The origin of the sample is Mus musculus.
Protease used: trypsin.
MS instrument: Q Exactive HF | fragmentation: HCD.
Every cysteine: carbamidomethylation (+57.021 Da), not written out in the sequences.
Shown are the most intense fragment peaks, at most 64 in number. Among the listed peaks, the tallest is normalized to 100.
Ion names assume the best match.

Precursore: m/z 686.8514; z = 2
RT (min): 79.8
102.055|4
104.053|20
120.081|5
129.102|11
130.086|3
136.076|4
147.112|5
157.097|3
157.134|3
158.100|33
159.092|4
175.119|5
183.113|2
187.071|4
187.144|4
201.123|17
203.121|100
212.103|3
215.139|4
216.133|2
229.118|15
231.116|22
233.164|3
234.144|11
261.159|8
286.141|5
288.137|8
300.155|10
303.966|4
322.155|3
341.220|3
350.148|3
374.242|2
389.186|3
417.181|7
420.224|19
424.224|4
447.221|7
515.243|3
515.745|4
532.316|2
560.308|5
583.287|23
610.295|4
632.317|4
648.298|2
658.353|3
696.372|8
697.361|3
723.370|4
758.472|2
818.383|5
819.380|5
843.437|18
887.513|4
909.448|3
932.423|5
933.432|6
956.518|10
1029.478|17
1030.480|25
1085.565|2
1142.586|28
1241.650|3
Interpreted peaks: 203.121 (a2); 1142.586 (y9); 583.287 (y4); 231.116 (b2); 104.053 (Imm-M); 420.224 (y3); 843.437 (y6); 234.144 (y2); 129.102 (y1-H2O); 300.155 (internal-GEI); 956.518 (y7); 288.137 (b3); 696.372 (y5); 261.159 (internal-IF); 447.221 (internal-GEIF); 417.181 (b4); 286.141 (internal-VGE); 120.081 (Imm-F); 147.112 (y1); 424.224 (internal-FIY); 136.076 (Imm-Y); 187.071 (internal-GE); 159.092 (Imm-W); 102.055 (Imm-E); 1241.650 (y10); 350.148 (internal-YW); 322.155 (internal-YW-CO); 389.186 (a4); 233.164 (internal-IF-CO); 157.097 (internal-VG); 130.086 (y1-NH3); 1085.565 (y8); 374.242 (internal-IFI); 216.133 (y2-H2O)
Candidate: MVGEIFIYWSK (prob. 0.99)
Calculated mass: 1371.6897 Da
Intensity explained: 65%
Cleavages seen: 10 of 10
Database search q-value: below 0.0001
Species: Mus musculus
Precursor neutral mass: 1371.688 Da
Order taken from the database: none